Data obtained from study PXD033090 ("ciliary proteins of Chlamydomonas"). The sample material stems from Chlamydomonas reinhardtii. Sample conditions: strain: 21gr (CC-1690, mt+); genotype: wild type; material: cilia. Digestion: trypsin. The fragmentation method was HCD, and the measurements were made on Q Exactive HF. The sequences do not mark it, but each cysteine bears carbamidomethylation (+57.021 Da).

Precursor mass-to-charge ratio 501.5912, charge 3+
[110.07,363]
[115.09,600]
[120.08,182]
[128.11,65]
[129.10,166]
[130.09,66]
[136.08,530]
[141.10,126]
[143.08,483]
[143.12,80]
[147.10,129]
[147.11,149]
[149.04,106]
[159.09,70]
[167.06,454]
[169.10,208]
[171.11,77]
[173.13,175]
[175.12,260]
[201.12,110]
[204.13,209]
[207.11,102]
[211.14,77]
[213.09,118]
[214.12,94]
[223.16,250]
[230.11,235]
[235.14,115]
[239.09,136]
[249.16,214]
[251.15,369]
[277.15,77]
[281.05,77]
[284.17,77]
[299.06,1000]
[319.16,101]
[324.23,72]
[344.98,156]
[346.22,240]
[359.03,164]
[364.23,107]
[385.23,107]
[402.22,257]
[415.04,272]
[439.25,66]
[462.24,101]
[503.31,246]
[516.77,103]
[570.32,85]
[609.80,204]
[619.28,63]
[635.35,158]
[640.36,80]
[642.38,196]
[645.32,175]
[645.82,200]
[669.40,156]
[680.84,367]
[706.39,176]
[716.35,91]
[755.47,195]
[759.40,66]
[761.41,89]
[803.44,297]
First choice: AAAAADRDWITWR, probability 99%
Error: +6.1 ppm
Explained intensity: 23%
Bonds covered: 8 of 12
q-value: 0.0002
Order taken from the database: A5-D6, R7-D8, W9-I10, T11-W12
Annotated peaks:
[110.07,363] ?
[115.09,600] a2
[120.08,182] ?
[128.11,65] ?
[129.10,166] ?
[130.09,66] ?
[136.08,530] ?
[141.10,126] ?
[143.08,483] b2
[143.12,80] ?
[147.10,129] ?
[147.11,149] ?
[149.04,106] ?
[159.09,70] immonium W
[167.06,454] ?
[169.10,208] ?
[171.11,77] ?
[173.13,175] ?
[175.12,260] y1
[201.12,110] ?
[204.13,209] ?
[207.11,102] ?
[211.14,77] ?
[213.09,118] ?
[214.12,94] b3
[223.16,250] ?
[230.11,235] ?
[235.14,115] ?
[239.09,136] ?
[249.16,214] ?
[251.15,369] ?
[277.15,77] ?
[281.05,77] ?
[284.17,77] ?
[299.06,1000] ?
[319.16,101] ?
[324.23,72] ?
[344.98,156] ?
[346.22,240] ?
[359.03,164] ?
[364.23,107] ?
[385.23,107] ?
[402.22,257] ?
[415.04,272] ?
[439.25,66] ?
[462.24,101] y3
[503.31,246] ?
[516.77,103] y7^2
[570.32,85] ?
[609.80,204] y9^2
[619.28,63] ?
[635.35,158] ?
[640.36,80] ?
[642.38,196] ?
[645.32,175] y10^2
[645.82,200] y10^2 13C
[669.40,156] ?
[680.84,367] y11^2
[706.39,176] ?
[716.35,91] y12^2
[755.47,195] ?
[759.40,66] ?
[761.41,89] y5
[803.44,297] ?